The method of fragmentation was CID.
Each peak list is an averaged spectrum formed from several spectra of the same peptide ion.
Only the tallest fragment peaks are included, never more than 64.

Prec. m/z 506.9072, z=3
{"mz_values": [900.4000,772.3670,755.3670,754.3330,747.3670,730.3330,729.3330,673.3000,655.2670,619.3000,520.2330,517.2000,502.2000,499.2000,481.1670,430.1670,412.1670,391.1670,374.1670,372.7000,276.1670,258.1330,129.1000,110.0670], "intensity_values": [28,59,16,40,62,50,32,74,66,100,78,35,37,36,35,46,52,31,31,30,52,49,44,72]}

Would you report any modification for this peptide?
The answer is no.

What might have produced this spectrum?
EYHSVGVQVEDEK (prob. 99%)

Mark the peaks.
* 129.1000 = y(1)-H2O
* 374.1670 = y(6)²⁺
* 391.1670 = y(3)
* 412.1670 = b(3)-H2O
* 430.1670 = b(3)
* 499.2000 = b(4)-H2O
* 502.2000 = y(4)-H2O
* 517.2000 = b(4)
* 520.2330 = y(4)
* 619.3000 = y(5)
* 655.2670 = b(6)-H2O
* 673.3000 = b(6)
* 729.3330 = y(6)-H2O
* 730.3330 = y(6)-NH3
* 747.3670 = y(6)
* 754.3330 = b(7)-H2O
* 772.3670 = b(7)
* 900.4000 = b(8)

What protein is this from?
Disks large-associated protein 2 (Dlgap2, P97837), residues 754 to 766.

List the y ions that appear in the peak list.
y3, y4, y5 and y6.